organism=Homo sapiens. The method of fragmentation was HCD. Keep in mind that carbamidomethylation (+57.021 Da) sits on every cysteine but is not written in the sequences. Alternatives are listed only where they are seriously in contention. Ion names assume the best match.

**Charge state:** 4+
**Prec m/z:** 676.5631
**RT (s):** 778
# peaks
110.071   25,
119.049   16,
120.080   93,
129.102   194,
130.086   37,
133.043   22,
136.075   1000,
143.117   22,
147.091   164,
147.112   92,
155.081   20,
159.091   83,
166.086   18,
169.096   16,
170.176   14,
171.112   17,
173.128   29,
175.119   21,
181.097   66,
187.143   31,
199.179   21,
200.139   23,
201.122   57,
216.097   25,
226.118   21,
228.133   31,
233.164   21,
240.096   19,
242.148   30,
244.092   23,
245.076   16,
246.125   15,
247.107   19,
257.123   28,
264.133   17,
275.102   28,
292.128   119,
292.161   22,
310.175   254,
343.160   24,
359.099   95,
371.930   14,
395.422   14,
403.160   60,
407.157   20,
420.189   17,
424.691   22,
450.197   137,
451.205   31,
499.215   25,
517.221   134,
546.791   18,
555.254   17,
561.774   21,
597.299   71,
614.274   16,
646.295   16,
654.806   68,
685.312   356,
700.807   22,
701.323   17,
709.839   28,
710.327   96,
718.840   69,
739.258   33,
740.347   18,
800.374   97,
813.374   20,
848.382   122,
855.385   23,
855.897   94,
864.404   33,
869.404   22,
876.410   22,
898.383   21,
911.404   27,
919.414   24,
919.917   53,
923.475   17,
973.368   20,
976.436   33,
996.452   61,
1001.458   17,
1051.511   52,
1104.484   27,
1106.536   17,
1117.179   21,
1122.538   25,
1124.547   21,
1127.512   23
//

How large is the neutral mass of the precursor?
2702.223 Da, from (m/z − 1.00728) × 4.

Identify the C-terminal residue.
K = lysine.

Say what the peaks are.
147.112 y1 +K
310.175 y2 +Y
1051.511 y8
1122.538 y9 +A
561.774 y9++
597.299 y10++ +A
654.806 y11++ +D
718.840 y12++ +Q
800.374 y13++ +Y
864.404 y14++ +Q
517.221 b5
614.274 b6 +P
685.312 b7 +A
343.160 b7++
848.382 b8 +Y
424.691 b8++
976.436 b9 +Q
1104.484 b10 +Q
129.102 y1-H2O
130.086 y1-NH3
646.295 y11-NH3++
709.839 y12-H2O++
710.327 y12-NH3++
855.385 y14-H2O++
855.897 y14-NH3++
919.414 y15-H2O++
919.917 y15-NH3++
1001.458 y16-NH3++
169.096 b2-NH3
499.215 b5-H2O
200.139 NL-CO internal
216.097 QD-CO internal
228.133 NL internal
244.092 QD internal
245.076 ED internal
257.123 QQ internal
264.133 YQ-CO internal
292.128 YQ internal
407.157 YQD internal
420.189 YQQ internal
136.075 Y immonium

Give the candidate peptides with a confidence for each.
KGESDPAYQQYQDAANNLREDYK
Confidence: 0.99

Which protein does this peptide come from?
Protein disulfide-isomerase A4 (PDIA4, P13667), residues 313 to 335.

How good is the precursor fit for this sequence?
We calculate m/z 676.5625, so the error is +0.9 ppm.

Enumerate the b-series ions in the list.
b5, b6, b7, b8, b9 and b10.